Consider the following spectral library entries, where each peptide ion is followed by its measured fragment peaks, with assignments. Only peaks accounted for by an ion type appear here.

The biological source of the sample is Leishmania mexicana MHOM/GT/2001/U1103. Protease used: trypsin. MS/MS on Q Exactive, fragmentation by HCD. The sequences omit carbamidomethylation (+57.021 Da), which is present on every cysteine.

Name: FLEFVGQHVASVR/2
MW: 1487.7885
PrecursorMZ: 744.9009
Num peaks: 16
233.165 88 a(2)
261.160 54 b(2)
361.220 12 y(3)
390.202 36 b(3)
422.212 8 internal VGQH
432.258 27 y(4)
531.326 23 y(5)
668.384 29 y(6)
796.438 12 y(7)
836.437 6 y(8)-17
853.465 100 y(8)
952.538 37 y(9)
1099.592 19 y(10)
1100.605 26 y(10) isotope
1228.633 25 y(11)
1229.645 33 y(11) isotope
Probability: 99%

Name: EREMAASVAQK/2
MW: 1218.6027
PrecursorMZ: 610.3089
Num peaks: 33
187.108 4 internal SV
257.160 28 y(2)-18
258.145 64 y(2)-17
269.124 13 b(2)-17
275.171 12 y(2)
286.149 6 b(2)
329.182 7 y(3)-17
346.208 23 y(3)
379.167 7 b(7)-18(2+)
388.174 5 b(7)(2+)
398.166 7 b(3)-17
415.195 5 b(3)
428.703 5 b(8)-18(2+)
529.208 4 b(4)-17
546.233 4 b(4)
589.275 5 a(5)
600.244 7 b(5)-17
601.795 10 prec-17(2+)
617.273 10 b(5)
660.315 7 a(6)
671.287 5 b(6)-17
688.308 29 b(6)
747.344 21 a(7)
757.329 59 b(7)-18
775.339 100 b(7)
846.412 88 a(8)
856.400 10 b(8)-18
874.409 69 b(8)
917.450 71 a(9)
927.433 6 b(9)-18
945.444 69 b(9)
1045.505 29 a(10)
1073.505 23 b(10)
Probability: 99%